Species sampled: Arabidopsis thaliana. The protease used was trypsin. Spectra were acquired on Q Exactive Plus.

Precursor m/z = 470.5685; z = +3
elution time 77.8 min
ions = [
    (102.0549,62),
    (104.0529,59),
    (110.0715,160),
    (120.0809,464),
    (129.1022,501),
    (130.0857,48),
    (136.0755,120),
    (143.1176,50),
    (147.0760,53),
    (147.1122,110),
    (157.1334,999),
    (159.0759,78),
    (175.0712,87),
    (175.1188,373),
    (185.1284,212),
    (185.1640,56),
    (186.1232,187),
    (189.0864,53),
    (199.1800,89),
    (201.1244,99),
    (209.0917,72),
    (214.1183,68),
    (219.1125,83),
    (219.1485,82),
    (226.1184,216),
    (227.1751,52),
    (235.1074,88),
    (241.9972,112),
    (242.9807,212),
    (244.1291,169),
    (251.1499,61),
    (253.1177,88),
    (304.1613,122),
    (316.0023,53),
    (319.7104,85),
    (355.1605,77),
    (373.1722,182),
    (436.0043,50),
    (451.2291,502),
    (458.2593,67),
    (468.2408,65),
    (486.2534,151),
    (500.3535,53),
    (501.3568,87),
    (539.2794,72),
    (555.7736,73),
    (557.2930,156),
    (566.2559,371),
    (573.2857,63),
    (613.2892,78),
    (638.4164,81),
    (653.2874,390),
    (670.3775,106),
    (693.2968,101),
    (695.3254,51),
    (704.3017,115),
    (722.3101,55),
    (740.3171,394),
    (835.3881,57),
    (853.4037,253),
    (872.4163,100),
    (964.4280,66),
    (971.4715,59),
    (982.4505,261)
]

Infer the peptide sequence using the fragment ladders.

Since the precursor at m/z 470.5685 has charge 3+, its neutral mass is 1408.684 Da.

y ions: C-terminus first, starting mass water plus a proton (19.018):
y1 175.1188: +156.1010 = R
y2 304.1613: +129.0425 = E
y3 451.2291: +147.0678 = F
y4 566.2559: +115.0268 = D
y5 653.2874: +87.0315 = S
y6 740.3171: +87.0297 = S
y7 853.4037: +113.0866 = L/I
y8 982.4505: +129.0468 = E
Remainder from the last y ion to MH+: 427.24 = an open gap

b series, N-terminal end first, starting from the mass of a proton (1.007):
b2 185.1284: +184.1211 = a gap that may be A + L/I (this step gives no order)
b? 557.2930: +372.1646 = perhaps W + W
b? 670.3775: +113.0845 = L/I

Given the precursor mass, the b ion at 185.1284 and the y ion at 982.4505 break bonds that are 243.12 apart: a gap that may be D + K, or G + W, or R + S (this step gives no order)

Combined: (184.1211 Da)(243.12 Da)ELSSDFER. These steps give only the mass of each gap. Leu and Ile weigh the same, so both are written L.

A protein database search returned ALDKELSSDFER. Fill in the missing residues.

Gap 184.1211 -> AL (184.121)
Gap 243.12 -> DK (243.122)
The peptide's calculated mass is 1408.683 Da.

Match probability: 99%
What each peak is: [(157.1334, "a2"), (451.2291, "y3"), (120.0809, "imm F"), (740.3171, "y6"), (653.2874, "y5"), (175.1188, "y1"), (566.2559, "y4"), (982.4505, "y8"), (853.4037, "y7"), (226.1184, "y3++"), (185.1284, "b2"), (373.1722, "DKE internal"), (244.1291, "DK internal"), (557.2930, "b5"), (486.2534, "LDKE internal"), (304.1613, "y2"), (670.3775, "b6"), (201.1244, "LS internal"), (175.0712, "SS internal"), (613.2892, "y10++"), (355.1605, "DKE-H2O internal"), (555.7736, "y9++"), (539.2794, "b5-H2O"), (458.2593, "KELS internal"), (964.4280, "y8-H2O"), (102.0549, "imm E"), (835.3881, "y7-H2O"), (722.3101, "y6-H2O"), (147.0760, "SS-CO internal")]